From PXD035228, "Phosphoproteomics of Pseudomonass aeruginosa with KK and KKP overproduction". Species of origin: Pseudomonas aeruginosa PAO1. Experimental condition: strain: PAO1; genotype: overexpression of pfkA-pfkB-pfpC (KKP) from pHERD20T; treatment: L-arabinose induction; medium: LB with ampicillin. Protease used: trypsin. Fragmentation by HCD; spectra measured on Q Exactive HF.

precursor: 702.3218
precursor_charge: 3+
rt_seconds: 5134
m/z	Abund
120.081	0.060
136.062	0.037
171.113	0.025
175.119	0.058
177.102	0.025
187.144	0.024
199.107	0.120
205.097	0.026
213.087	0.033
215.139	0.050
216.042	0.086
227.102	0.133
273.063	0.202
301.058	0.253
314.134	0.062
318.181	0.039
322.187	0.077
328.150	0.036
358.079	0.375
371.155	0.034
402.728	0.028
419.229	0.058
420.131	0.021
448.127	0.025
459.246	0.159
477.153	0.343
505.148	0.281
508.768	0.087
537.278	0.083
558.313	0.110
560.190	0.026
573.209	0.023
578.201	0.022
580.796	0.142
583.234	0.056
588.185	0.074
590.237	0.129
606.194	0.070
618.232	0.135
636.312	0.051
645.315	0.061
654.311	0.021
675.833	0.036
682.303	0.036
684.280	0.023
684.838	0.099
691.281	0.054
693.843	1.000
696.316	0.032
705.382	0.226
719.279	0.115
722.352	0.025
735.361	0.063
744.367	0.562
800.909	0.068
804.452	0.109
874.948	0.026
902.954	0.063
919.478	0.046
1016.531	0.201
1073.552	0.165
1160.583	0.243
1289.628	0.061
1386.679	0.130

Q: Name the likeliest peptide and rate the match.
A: GY[+79.9663]GFITPESGPDVFVHFR
Probability: 99%

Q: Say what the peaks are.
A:
immonium F	120.08
internal TP-CO	171.11
y1+	175.12
internal GF-CO	177.10
internal IT-CO	187.14
internal TP	199.11
internal GF	205.10
internal PD	213.09
internal IT	215.14
immonium Y(ph)	216.04
internal PE	227.10
a2+	273.06
b2+	301.06
internal PES	314.13
internal GFI	318.18
y2+	322.19
internal TPE	328.15
b3+	358.08
internal PESG	371.16
y6++	402.73
internal GFIT	419.23
internal Y[+79.9663]GF	448.13
y3+	459.25
a4+	477.15
b4+	505.15
y8++	508.77
y9++	537.28
y4+	558.31
y10++	580.80
internal PESGPD	583.23
a5+	590.24
b5+	618.23
y11-H2O++	636.31
y11++	645.32
y12-H2O++	684.84
a6+	691.28
y12++	693.84
prec-H2O+++	696.32
y5+	705.38
b6+	719.28
y13-H2O++	735.36
y13++	744.37
y14++	800.91
y6+	804.45
y16++	902.95
y7+	919.48
y8+	1016.53
y9+	1073.55
y10+	1160.58
y11+	1289.63
y12+	1386.68

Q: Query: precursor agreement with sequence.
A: -0.9 ppm, based on a calculated m/z of 702.3225.

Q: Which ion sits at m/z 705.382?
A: The annotation at m/z 705.382 is y5+, which stands for the last 5 residues (FVHFR), charge 1+.

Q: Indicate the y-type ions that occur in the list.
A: y1, y2, y3, y4, y5, y6, y7, y8, y9, y10, y11, y12, y13, y14 and y16.

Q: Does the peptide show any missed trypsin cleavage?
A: None present.